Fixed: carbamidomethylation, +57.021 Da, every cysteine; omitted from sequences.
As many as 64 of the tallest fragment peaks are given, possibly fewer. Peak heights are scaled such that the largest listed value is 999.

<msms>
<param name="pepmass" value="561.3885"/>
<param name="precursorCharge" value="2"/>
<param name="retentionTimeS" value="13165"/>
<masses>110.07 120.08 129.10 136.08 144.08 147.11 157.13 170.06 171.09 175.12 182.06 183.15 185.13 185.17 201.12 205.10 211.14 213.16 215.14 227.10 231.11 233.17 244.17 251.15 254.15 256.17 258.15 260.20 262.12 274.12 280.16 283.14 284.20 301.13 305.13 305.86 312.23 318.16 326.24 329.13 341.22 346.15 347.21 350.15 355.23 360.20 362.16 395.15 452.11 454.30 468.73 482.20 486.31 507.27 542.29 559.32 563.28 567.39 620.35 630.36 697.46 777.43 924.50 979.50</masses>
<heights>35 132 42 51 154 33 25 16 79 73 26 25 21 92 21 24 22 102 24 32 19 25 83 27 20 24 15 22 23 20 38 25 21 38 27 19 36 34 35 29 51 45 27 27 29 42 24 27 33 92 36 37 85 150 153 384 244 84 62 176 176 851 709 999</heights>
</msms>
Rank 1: LVLVVALAVPK
Posterior probability: 0.90
Mods: none
Error: +3.6 ppm
Share of listed intensity explained: 9%
Species: Toxoplasma gondii
Order not shown by the fragments: L1-V2, L3-V4, V5-V9
Peak identities: 129.10 y_1-H2O+ | 147.11 y_1+ | 185.17 a_2+ | 213.16 b_2+ | 244.17 y_2+ | 697.46 y_7+

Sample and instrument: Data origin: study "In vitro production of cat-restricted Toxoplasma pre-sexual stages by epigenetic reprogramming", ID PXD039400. The study covers Homo sapiens and Toxoplasma gondii RH. Sample conditions: strain: RH AP2XII-1 mAID / AP2XI-2 mAID; material: infected human foreskin fibroblast cells; genotype: AP2XII-1 and AP2XI-2 conditional double knockdown (auxin-inducible degron); treatment: indole-3-acetic acid (AP2 depletion); time: 48 h; medium: DMEM with 10% fetal bovine serum. The peptides result from digestion with trypsin. The data come from Q Exactive HF.